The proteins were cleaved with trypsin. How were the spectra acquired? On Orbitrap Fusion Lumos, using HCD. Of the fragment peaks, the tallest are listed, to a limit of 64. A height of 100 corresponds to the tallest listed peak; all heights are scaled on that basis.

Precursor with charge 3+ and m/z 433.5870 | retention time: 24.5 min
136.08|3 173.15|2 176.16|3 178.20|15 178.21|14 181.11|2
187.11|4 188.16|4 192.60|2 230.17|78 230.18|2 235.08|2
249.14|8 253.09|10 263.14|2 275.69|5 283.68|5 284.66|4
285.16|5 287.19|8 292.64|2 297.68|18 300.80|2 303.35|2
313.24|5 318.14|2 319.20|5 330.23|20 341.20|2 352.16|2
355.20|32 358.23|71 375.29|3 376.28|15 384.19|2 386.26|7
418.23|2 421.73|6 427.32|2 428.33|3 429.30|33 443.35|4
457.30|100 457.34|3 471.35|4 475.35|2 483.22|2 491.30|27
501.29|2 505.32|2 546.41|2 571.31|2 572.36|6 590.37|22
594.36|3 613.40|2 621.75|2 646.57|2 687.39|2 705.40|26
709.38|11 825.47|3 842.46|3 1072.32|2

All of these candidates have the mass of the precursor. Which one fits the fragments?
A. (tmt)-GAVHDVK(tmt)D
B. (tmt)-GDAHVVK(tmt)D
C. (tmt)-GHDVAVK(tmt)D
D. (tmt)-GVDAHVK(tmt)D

A, (tmt)-GAVHDVK(tmt)D. Matching b and y ions: 12 for A, 5 for B, 5 for C and 7 for D.

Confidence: confident
Marked peaks: 230.17: intact tag | 253.09: int(HD) | 287.19: b1 | 297.68: b4^2 | 330.23: a2 | 352.16: int(VHD) | 355.20: b5^2 | 358.23: b2 | 421.73: y5^2 | 429.30: a3 | 457.30: b3 | 457.34: int(VK(tmt)) | 491.30: y2 | 572.36: y3-H2O | 590.37: y3 | 594.36: b4 | 687.39: y4-H2O | 705.40: y4 | 709.38: b5 | 842.46: y5